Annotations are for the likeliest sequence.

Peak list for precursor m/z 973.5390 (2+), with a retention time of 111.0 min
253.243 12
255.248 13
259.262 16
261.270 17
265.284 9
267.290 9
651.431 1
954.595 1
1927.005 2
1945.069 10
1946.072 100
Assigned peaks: 651.431 y3, 954.595 y6, 1946.072 precursor
Proposed peptide: (tmtpro)-TASPESDFGVSLK(tmtpro)
How sure: 0.60
Other candidates: none of these, 0.40

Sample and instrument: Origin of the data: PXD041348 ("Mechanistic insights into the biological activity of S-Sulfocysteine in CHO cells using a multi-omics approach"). Material from Cricetulus griseus was analysed. The sample: run type: fraction series; strain: CHO-K1 GS; material: cells; extract: tryptic peptides, high pH reversed-phase fraction; fraction: fraction 3. Protein cleavage by trypsin. The instrument was timsTOF Pro.